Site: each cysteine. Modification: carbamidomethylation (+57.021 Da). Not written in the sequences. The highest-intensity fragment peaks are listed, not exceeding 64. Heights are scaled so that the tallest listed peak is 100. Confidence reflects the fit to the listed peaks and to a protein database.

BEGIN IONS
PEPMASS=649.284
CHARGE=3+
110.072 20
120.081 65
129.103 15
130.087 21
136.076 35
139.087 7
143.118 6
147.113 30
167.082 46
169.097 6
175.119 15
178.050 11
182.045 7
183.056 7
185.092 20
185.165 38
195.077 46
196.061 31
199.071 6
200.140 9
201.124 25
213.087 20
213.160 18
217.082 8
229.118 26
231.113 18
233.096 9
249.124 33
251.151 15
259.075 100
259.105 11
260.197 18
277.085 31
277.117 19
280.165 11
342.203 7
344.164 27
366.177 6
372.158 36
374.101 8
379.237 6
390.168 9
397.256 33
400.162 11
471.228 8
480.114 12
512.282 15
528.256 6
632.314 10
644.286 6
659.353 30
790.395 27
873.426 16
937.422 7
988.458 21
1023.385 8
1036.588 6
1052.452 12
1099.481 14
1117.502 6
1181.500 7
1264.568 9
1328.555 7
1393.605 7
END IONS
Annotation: 147.113 is y1 +K, 260.197 is y2 +L, 397.256 is y3 +H, 512.282 is y4 +D, 659.353 is y5 +F, 790.395 is y6 +M, 937.422 is y7 +M[Oxidation], 1052.452 is y8 +D, 1181.500 is y9 +E, 1328.555 is y10 +F, 277.085 is b2 +EM[Oxidation], 390.168 is b3 +I, 129.103 is y1-H2O, 130.087 is y1-NH3, 873.426 is y7-CH4SO, 988.458 is y8-CH4SO, 1117.502 is y9-CH4SO, 1264.568 is y10-CH4SO, 1393.605 is y11-CH4SO, 213.087 is b2-CH4SO, 259.075 is b2-H2O, 372.158 is b3-H2O, 471.228 is b4-H2O, 185.165 is int(IV-CO), 201.124 is int(VE-CO), 213.160 is int(IV), 229.118 is int(VE), 249.124 is int(EF-CO), 251.151 is int(HL), 259.105 is int(EF-H2O), 277.117 is int(EF), 342.203 is int(IVE), 366.177 is int(DHL), 400.162 is int(FDH), 110.072 is imm. H, 120.081 is imm. F
Peptide: EM[Oxidation]IVEFEDM[Oxidation]MFDHLK, 95%
Mods: oxidation on M2 and oxidation on M9; Elemental formula: C85H128N18O28S3; Calculated monoisotopic mass: 1944.8308 Da; Measured neutral mass: 1944.830 Da

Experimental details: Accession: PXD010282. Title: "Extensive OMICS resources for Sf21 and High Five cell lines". Organisms in this study: Spodoptera frugiperda and Trichoplusia ni. enzyme=trypsin. The peak lists were processed by MaxQuant, which moves fragments of known charge to their 1+ m/z.